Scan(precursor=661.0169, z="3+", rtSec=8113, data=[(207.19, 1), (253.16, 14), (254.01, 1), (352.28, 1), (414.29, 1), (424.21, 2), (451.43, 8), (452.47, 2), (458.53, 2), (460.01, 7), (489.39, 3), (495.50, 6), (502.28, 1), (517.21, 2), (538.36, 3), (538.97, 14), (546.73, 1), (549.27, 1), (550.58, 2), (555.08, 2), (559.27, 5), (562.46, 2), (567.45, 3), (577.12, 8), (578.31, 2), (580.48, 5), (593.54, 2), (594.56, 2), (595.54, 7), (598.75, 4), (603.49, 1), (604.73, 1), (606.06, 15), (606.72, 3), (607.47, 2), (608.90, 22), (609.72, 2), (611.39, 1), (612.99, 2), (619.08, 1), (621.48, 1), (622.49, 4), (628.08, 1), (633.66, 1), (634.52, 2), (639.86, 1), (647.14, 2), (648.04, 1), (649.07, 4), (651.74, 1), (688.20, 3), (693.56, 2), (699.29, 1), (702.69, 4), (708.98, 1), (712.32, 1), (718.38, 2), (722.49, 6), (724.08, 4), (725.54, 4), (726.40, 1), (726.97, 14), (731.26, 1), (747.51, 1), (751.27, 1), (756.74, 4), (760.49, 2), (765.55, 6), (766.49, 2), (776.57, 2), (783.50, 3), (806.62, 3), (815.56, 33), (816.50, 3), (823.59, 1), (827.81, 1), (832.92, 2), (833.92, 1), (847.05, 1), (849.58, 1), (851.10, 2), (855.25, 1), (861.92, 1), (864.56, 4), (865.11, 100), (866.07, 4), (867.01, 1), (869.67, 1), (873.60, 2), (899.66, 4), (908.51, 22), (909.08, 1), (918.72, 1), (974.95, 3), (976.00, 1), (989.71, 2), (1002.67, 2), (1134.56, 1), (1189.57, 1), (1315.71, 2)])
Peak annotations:
- 253.16: y2
- 495.50: b8^2+
- 538.36: y4
- 608.90: b10^2+
- 722.49: b12^2+
- 765.55: y6
- 766.49: y6 iso1
- 806.62: b13-H2O^2+
- 815.56: b13^2+
- 864.56: y7
- 865.11: b14^2+
- 899.66: b15-H2O^2+
- 908.51: b15^2+
- 989.71: b8
Top hit: (tmtpro)-GSTPEAAAQVVQWVSF, good, 90%
Monoisotopic mass: 1980.0277 Da | Precursor error: +0.6 ppm | Matched intensity: 50% | Taxon: Mus musculus | Termini: one end was not made by the enzyme | Order not shown by the fragments: G1-A8, V11-Q12

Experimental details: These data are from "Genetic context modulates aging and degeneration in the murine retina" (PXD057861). Sample source (organism): Mus musculus. Sample conditions: material: retina; mixed conditions: nine mouse strains at 4, 12 and 18 months, both sexes, plus pooled carrier channel. Proteins were subjected to digestion with trypsin. Fragment spectra were generated by CID and measured on Orbitrap Eclipse. Expect fragment mass errors of up to 0.5 m/z.